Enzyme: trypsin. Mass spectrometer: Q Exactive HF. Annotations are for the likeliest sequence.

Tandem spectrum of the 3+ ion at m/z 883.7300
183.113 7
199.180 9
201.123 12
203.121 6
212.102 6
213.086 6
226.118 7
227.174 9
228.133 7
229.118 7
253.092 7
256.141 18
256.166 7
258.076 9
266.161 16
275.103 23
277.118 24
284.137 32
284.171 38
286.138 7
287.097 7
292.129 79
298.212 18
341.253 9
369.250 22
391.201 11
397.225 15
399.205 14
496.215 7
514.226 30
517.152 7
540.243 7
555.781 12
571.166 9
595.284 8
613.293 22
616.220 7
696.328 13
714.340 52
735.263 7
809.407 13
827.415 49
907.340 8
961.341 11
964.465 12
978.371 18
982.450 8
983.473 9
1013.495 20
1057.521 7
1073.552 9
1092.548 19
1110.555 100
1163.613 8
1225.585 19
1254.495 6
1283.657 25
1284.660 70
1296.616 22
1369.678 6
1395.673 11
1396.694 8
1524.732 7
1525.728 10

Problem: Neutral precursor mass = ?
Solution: Taking the proton mass 1.00728 off the m/z and then multiplying by 3 gives 2648.168 Da.

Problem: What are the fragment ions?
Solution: 183.113 = internal-TV-H2O, 201.123 = internal-TV, 213.086 = internal-DP, 228.133 = internal-QV, 229.118 = internal-EV, 253.092 = internal-DH, 266.161 = y2-H2O, 275.103 = b2-NH3, 277.118 = internal-FE, 284.137 = internal-PW, 284.171 = y2, 286.138 = internal-VAD, 287.097 = internal-DNG, 292.129 = b2, 391.201 = b3, 397.225 = internal-PWL, 496.215 = y4-H2O, 514.226 = y4, 555.781 = y9^2, 595.284 = y5-H2O, 613.293 = y5, 696.328 = y6-H2O, 714.340 = y6, 809.407 = y7-H2O, 827.415 = y7, 907.340 = b8, 961.341 = b9-NH3, 978.371 = b9, 1013.495 = y8, 1092.548 = y9-H2O, 1110.555 = y9, 1225.585 = y10, 1254.495 = b11, 1296.616 = y11, 1395.673 = y12, 1524.732 = y13, 1525.728 = y13 M+1

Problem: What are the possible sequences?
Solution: YQVDDNGDAFEVADPWLTVDDHK (confidence 99%)

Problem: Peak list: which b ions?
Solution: b2, b3, b8, b9 and b11.

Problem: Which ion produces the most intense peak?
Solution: m/z 1110.555 is due to y9, that is, the last 9 residues (PWLTVDDHK), charge 1+.

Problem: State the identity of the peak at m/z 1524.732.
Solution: The m/z 1524.732 peak is y13, meaning the last 13 residues (EVADPWLTVDDHK), charge 1+.